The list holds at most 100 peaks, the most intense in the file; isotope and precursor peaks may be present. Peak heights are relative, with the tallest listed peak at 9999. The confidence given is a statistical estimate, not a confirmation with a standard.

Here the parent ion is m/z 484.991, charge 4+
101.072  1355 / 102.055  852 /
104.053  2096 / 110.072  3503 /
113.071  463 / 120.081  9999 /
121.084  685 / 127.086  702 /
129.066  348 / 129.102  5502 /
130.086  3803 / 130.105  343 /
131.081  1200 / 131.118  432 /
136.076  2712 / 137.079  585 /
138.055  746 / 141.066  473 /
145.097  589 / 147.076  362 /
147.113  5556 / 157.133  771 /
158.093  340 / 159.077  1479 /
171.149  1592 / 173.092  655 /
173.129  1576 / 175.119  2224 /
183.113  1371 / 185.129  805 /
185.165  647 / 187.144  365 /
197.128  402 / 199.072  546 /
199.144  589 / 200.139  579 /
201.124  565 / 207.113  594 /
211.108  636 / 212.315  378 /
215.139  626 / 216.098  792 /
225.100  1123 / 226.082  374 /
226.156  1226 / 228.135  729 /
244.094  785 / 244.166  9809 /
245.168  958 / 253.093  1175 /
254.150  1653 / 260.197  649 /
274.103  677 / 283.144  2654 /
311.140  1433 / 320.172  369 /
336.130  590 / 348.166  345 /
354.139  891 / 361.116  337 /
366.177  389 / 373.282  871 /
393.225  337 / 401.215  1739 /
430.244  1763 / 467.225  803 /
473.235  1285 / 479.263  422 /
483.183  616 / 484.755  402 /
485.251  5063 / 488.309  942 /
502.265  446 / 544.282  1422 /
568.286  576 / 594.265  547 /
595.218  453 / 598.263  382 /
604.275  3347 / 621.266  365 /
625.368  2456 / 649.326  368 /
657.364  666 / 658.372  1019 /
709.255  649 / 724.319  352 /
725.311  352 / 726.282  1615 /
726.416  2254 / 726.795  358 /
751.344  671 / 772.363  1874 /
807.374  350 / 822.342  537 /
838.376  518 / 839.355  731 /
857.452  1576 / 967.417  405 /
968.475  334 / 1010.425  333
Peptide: LNESHEELQMTHDLLK, near certain
Modifications: none
Matched intensity: 31%
Backbone bonds with an ion: 9 of 15
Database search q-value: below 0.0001
From protein: Peptide chain release factor 2 (prfB, P28367)
Residues: 72-87
Observed mass: 1935.935 Da
Annotation: y1 147.11, y1-18 129.10, y1-17 130.09, imm(H) 110.07, y5 625.37, y6 726.42, imm(M) 104.05, y7 857.45, imm(Q) 101.07, y4 488.31, internal-ESH 354.14, y3 373.28, imm(E) 102.06, internal-THDL 467.23, b7 839.36, b2 228.14, y2 260.20, b2-17 211.11, internal-ESHE 483.18, internal-ESH-18 336.13, a2 200.14, internal-HDLL 479.26, internal-HDL 366.18, y3^2+ 187.14, y1-18 isotope 130.11

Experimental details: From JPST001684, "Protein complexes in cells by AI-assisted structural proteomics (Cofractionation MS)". Species sampled: Bacillus subtilis subsp. subtilis str. 168. Conditions of this sample: strain: 168. Protease used: trypsin. Measurements were performed with Q Exactive as the instrument.